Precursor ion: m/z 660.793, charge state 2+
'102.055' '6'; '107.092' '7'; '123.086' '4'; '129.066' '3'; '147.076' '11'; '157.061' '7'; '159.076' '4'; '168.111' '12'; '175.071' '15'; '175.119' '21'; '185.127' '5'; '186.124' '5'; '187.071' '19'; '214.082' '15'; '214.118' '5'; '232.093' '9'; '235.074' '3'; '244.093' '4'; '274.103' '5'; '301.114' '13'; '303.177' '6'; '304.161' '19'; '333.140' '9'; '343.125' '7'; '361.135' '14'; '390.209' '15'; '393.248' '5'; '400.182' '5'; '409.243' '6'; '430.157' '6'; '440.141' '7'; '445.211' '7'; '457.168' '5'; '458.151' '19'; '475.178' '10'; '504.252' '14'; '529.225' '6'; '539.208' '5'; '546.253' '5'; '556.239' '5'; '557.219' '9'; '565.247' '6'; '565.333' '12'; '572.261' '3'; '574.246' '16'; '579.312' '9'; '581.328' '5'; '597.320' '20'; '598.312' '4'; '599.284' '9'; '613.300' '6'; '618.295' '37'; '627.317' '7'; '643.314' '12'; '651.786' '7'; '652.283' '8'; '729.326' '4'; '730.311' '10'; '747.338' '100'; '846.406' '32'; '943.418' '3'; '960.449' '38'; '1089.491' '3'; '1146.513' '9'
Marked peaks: 102.055 -> E immonium | 147.076 -> a2 | 157.061 -> b2-H2O | 159.076 -> int(GE-CO) | 175.071 -> b2 | 175.119 -> y1 | 186.124 -> int(NV-CO) | 187.071 -> int(GE) | 214.082 -> b3-H2O | 214.118 -> int(NV) | 232.093 -> b3 | 244.093 -> int(EN) | 274.103 -> int(SGE) | 301.114 -> int(GEN) | 303.177 -> y2 | 333.140 -> a4 | 343.125 -> b4-H2O | 361.135 -> b4 | 390.209 -> y3 | 400.182 -> int(GENV) | 457.168 -> b5-H2O | 458.151 -> b5-NH3 | 475.178 -> b5 | 504.252 -> y4 | 546.253 -> a6 | 556.239 -> b6-H2O | 557.219 -> b6-NH3 | 565.247 -> y10-NH3^2+ | 574.246 -> b6 | 618.295 -> y5 | 651.786 -> parent-H2O^2+ | 652.283 -> parent-NH3^2+ | 729.326 -> y6-H2O | 730.311 -> y6-NH3 | 747.338 -> y6 | 846.406 -> y7 | 943.418 -> y8-NH3 | 960.449 -> y8 | 1089.491 -> y9 | 1146.513 -> y10
Best match: SSGENVENNSQR (confidence 99%)
Mods: none | Monoisotopic mass: 1319.5702 Da | Cleavages seen: 10 of 11 | Taxon: Homo sapiens

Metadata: The sample material stems from Homo sapiens. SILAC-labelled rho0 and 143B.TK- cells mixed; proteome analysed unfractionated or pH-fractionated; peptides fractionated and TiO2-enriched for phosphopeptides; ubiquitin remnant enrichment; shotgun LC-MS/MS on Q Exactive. The sample was digested using trypsin. Fragmented using HCD.